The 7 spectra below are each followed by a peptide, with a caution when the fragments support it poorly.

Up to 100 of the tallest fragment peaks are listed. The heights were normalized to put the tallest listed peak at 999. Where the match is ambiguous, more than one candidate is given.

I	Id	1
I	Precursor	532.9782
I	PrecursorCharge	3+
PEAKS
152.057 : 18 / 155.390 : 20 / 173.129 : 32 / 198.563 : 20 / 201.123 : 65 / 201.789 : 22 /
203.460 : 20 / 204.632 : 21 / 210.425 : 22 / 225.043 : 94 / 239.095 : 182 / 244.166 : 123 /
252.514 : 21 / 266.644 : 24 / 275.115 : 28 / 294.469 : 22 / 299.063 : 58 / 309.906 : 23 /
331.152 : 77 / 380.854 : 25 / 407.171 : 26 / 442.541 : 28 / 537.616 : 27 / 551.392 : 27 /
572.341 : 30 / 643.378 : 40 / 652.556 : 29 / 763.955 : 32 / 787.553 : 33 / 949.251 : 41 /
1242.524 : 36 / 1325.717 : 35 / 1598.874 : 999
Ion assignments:
201.123: a(2)
244.166: y(2)
572.341: y(5)
643.378: y(6)
Possible sequences:
- EVSLVELALATNIPK, 60%

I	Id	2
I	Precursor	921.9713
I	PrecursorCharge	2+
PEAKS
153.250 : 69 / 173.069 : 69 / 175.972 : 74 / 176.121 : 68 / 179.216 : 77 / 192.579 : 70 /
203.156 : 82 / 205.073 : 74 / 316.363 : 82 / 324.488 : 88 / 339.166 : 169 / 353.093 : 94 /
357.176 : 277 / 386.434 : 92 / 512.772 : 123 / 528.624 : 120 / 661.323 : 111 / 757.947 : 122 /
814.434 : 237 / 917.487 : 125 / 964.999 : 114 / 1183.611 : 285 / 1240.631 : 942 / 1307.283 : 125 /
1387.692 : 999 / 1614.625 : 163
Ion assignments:
339.166: b(3)-H2O
357.176: b(3)
814.434: y(7)
1183.611: y(11)
1240.631: y(12)
1387.692: y(13)
Possible sequences:
- ELNVFGPNGTLSPDLNR, 90%

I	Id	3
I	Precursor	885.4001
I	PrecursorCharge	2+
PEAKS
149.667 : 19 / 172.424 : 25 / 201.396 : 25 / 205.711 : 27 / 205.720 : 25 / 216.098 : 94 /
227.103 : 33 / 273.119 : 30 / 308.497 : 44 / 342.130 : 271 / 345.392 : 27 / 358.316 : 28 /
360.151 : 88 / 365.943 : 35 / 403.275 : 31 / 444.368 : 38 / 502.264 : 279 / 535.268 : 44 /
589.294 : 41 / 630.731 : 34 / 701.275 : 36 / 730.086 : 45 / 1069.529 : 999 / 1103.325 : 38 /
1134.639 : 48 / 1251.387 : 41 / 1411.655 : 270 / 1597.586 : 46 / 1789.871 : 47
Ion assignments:
216.098: b(2)
227.103: int. PE
273.119: b(3)
342.130: int. PED
360.151: b(4)
502.264: y(5)
535.268: y(11) 2+
589.294: y(6)
701.275: b(7)
1069.529: y(11)
Possible sequences:
- SQGSPEDPPSQASPGSNK, 90%

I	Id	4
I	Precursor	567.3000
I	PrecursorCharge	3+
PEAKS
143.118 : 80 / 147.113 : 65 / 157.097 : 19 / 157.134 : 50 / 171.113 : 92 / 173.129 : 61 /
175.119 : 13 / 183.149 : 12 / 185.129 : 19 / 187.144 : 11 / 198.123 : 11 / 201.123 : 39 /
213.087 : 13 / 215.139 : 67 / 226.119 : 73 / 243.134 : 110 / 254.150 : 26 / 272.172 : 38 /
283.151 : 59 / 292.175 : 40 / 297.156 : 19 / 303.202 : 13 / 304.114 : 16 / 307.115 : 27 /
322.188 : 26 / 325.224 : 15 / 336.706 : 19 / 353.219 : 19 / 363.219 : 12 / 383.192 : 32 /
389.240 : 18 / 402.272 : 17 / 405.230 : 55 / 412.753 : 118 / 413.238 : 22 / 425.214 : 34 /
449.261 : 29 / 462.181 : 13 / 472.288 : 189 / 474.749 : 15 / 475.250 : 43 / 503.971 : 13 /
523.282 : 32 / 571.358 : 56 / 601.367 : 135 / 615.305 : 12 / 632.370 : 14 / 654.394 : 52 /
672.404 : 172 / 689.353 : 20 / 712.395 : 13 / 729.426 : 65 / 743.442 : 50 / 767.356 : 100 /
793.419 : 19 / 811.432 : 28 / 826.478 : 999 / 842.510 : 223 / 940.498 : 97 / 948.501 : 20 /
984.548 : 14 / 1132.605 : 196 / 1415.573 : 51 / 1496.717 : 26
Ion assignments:
147.113: y(1)
215.139: a(2)
243.134: b(2)
297.156: int. APQ
303.202: y(3)
304.114: int. SDT
402.272: y(4)
405.230: y(8)-NH3 2+
413.238: b(4)
425.214: int. PQAQ
449.261: y(9) 2+
601.367: y(6)
712.395: y(7)-NH3
729.426: y(7)
826.478: y(8)
984.548: y(10)
Possible sequences:
- IEAVSDTSAPQAQVGVK, 99%

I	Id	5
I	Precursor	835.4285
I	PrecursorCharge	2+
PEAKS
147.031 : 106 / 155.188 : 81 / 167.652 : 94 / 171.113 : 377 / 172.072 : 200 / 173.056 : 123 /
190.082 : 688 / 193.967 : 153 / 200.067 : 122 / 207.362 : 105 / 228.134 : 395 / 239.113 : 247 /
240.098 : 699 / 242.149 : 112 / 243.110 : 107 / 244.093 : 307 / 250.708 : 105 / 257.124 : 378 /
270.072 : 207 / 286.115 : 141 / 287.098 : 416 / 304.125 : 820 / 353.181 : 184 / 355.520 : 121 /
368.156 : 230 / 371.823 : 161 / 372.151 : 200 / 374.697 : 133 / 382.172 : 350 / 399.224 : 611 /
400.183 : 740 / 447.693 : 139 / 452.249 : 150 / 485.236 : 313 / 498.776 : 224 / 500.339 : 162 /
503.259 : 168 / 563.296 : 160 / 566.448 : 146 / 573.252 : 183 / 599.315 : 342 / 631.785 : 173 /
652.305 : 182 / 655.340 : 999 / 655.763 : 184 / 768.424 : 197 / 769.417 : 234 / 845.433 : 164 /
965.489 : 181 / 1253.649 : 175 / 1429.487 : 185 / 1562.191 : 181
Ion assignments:
171.113: b(2)
172.072: y(2)-H2O
173.056: y(2)-NH3
190.082: y(2)
286.115: y(3)-H2O
287.098: y(3)-NH3
304.125: y(3)
372.151: int. DQQ
399.224: b(4)
400.183: y(4)-NH3
485.236: int. IDQQ
655.340: b(6)
768.424: b(7)
1253.649: b(11)
Possible sequences:
- VAIDQQLTQQQLNGN, 99%

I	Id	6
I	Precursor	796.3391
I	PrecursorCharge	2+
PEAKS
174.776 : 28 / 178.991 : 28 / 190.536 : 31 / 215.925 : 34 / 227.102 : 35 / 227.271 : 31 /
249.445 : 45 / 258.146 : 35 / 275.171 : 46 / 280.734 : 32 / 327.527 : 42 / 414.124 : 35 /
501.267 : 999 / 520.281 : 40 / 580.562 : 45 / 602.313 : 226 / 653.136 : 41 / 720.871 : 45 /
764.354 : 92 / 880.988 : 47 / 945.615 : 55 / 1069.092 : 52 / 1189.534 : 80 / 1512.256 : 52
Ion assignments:
227.102: int. PE
258.146: y(2)-NH3
275.171: y(2)
501.267: y(4)
602.313: y(5)
1189.534: y(10)
Possible sequences:
- SSNNDDEDLTPEQK, 90%

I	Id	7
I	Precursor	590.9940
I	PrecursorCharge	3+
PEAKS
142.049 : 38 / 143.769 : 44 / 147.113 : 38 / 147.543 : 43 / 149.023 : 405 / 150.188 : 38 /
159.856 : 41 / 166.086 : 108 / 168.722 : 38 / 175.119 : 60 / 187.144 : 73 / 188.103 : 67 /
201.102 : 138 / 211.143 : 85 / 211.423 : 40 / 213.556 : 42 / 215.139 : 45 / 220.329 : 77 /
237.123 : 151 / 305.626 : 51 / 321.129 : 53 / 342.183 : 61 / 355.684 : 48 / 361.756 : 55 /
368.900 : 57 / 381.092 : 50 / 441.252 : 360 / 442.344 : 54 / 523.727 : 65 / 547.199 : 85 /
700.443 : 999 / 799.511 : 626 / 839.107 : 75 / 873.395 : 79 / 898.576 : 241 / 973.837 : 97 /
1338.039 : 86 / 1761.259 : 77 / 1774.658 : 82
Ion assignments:
147.113: y(1)
188.103: a(2)
211.143: int. PL
342.183: int. PLM
441.252: int. VPLM
547.199: b(5)
700.443: y(6)
799.511: y(7)
873.395: b(8)
898.576: y(8)
Possible sequences:
- NTESDVNLVVPLMVIK, 90%

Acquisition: Taxon: Mus musculus. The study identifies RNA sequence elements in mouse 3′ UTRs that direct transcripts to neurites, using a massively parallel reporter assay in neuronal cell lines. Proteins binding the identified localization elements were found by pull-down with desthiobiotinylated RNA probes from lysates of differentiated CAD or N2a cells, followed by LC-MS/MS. The digestion used trypsin. For these measurements the instrument was Q Exactive HF. Charge deconvolution was applied to those fragments whose charge was readable.